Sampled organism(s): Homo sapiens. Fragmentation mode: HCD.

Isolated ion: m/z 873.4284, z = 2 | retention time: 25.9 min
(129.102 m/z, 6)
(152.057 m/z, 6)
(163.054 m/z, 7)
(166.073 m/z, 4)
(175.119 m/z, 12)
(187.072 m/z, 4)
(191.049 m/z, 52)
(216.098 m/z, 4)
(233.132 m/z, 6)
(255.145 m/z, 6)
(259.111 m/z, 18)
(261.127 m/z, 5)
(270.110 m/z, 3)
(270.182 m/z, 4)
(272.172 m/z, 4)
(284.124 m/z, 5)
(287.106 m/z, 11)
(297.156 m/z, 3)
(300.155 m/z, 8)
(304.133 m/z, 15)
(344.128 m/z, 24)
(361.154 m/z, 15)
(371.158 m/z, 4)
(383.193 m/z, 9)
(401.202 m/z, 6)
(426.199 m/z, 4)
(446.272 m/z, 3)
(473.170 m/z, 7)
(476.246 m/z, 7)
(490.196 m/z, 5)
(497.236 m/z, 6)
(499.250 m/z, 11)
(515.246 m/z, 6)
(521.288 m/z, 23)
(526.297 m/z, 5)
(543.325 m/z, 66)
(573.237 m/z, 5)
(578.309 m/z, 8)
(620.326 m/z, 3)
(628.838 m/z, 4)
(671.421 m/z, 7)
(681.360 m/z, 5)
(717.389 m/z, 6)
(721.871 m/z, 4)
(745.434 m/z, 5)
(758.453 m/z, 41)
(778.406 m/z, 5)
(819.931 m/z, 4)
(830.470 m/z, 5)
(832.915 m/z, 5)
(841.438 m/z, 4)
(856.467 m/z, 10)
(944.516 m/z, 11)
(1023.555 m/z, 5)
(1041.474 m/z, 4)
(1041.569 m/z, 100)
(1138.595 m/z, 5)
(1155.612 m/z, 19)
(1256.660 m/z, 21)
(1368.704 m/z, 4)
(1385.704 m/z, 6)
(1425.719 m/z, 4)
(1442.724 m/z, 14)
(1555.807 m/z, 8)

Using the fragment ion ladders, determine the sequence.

The 2+ precursor ion, m/z 873.4284, has neutral mass 1744.842 Da.

Beginning at water plus a proton (19.018), read the y ions from the C-terminus:
y1 175.119: +156.101 = R
y? 446.272: +271.153 = unidentified residues
y? 543.325: +97.053 = P
y? 671.421: +128.096 = K
y? 758.453: +87.032 = S
y? 944.516: +186.063 = a gap that fits W, or A + D, or E + G (order open)
y? 1041.569: +97.053 = P
y? 1155.612: +114.043 = N
y? 1256.660: +101.048 = T
y? 1385.704: +129.044 = E
y? 1442.724: +57.020 = G
y? 1555.807: +113.083 = L/I
End of the y ladder to MH+: 190.04 = M(+15.99) with the terminal +43.01

Stepping through the b ions from the N-terminus, beginning from a proton (1.007):
b1 191.049: +190.042 = M(+15.99) with the terminal +43.01
b2 304.133: +113.084 = L/I
b3 361.154: +57.021 = G
b4 490.196: +129.042 = E

Putting the steps together: (+43.01)-M(+15.99)LGETNP{186.063}SKP{271.153}R. This is not a full sequence. L stands for leucine or isoleucine, which have the same mass.

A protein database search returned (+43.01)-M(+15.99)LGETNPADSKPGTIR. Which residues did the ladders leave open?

AD weighs 186.064, for the gap of 186.063.
GTI weighs 271.153, for the gap of 271.153.
Peptide mass: 1744.841 Da (calculated).

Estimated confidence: 0.99
Peak identities: 1041.569 y10, 543.325 y5, 191.049 b1, 758.453 y7, 521.288 y10^2+, 1256.660 y12, 1155.612 y11, 304.133 b2, 361.154 b3, 1442.724 y14, 175.119 y1, 499.250 int PADSK, 944.516 y9, 578.309 y11^2+, 300.155 int LGE, 1555.807 y15, 671.421 y6, 163.054 a1, 401.202 int LGET, 1385.704 y13, 490.196 b4, 526.297 y5-NH3, 1138.595 y11-NH3, 1023.555 y10-H2O, 284.124 int PAD, 778.406 y15^2+, 573.237 b5-H2O, 187.072 int GE, 216.098 int TN, 371.158 int PADS, 721.871 y14^2+, 628.838 y12^2+, 426.199 b4-CH4SO, 446.272 y4, 297.156 b3-CH4SO, 620.326 y12-NH3^2+